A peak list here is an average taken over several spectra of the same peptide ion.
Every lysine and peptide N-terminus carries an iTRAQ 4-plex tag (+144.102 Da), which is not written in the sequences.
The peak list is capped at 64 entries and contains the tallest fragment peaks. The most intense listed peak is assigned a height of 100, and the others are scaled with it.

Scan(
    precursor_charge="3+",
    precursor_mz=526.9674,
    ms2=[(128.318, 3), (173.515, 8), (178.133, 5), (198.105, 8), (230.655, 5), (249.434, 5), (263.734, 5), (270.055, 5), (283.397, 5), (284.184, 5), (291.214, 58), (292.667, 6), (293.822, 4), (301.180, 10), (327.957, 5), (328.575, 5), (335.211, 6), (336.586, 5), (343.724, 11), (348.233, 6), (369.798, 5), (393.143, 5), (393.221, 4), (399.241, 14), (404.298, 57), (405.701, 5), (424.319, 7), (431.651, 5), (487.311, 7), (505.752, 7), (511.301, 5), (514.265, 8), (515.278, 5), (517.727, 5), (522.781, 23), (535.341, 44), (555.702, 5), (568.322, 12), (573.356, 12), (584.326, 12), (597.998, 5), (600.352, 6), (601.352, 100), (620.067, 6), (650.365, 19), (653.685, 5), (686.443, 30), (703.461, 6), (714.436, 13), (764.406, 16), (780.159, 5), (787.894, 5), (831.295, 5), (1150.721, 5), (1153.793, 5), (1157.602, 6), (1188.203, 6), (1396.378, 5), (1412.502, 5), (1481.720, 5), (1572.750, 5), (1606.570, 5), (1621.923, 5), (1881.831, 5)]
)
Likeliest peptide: RVSNITNDMIK
How sure: high
Runners-up: none
Modifications: only the fixed ones | Bond coverage: 8 of 10 | Protein: High molecular weight rhoptry protein 2 (RhopH2, C0H571) | Protein positions: 465-475 | Taxon: Plasmodium falciparum | Residues whose order the peaks leave open: R1-S3
Marked peaks: 291.214: y1 | 292.667: b4-NH3^2 | 301.180: b4^2 | 399.241: b6-H2O^2 | 404.298: y2 | 487.311: b3 | 514.265: b8-NH3^2 | 522.781: b8^2 | 535.341: y3 | 573.356: a4 | 584.326: b4-NH3 | 601.352: b4 | 650.365: y4 | 686.443: a5 | 714.436: b5 | 764.406: y5

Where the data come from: Sample organism: Plasmodium falciparum. Fragmentation | HCD.